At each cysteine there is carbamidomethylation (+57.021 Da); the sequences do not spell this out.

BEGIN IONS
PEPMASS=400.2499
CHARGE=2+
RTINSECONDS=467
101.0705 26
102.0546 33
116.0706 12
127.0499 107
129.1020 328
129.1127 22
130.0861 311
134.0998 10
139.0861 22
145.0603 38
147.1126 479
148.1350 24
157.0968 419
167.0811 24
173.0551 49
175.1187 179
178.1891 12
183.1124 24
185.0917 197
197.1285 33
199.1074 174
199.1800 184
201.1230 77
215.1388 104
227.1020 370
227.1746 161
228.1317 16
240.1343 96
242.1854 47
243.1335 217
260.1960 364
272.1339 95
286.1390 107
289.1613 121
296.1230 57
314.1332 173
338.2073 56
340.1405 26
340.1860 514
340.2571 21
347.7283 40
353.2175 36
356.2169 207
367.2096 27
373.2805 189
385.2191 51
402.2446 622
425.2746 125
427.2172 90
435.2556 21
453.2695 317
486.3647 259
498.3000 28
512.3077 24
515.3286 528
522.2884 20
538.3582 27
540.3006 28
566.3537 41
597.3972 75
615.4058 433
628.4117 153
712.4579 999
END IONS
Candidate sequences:
1. PSEILLK, good, 95%
PTMs: none
Monoisotopic mass: 798.4851 Da
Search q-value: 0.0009
Measured neutral mass: 798.485 Da
Order not shown by the fragments: P1-S2
Fragment ions: y1+ at 147.1126, y2+ at 260.1960, y3+ at 373.2805, y4+ at 486.3647, y5+ at 615.4058, b2+ at 185.0917, b3+ at 314.1332, b4+ at 427.2172, b5+ at 540.3006, y1-H2O+ at 129.1020, y1-NH3+ at 130.0861, y2-H2O+ at 242.1854, y5-H2O+ at 597.3972, b2-H2O+ at 167.0811, b3-H2O+ at 296.1230, b5-H2O+ at 522.2884, a2+ at 157.0968, a3+ at 286.1390, a5+ at 512.3077, int(EIL-H2O) at 338.2073, int(ILL) at 340.2571, int(EIL) at 356.2169, immonium E at 102.0546

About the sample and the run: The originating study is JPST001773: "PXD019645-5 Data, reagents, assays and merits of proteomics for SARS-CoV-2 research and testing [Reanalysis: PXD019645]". Peptides were generated by digestion with trypsin. Instrument = Orbitrap Fusion Lumos.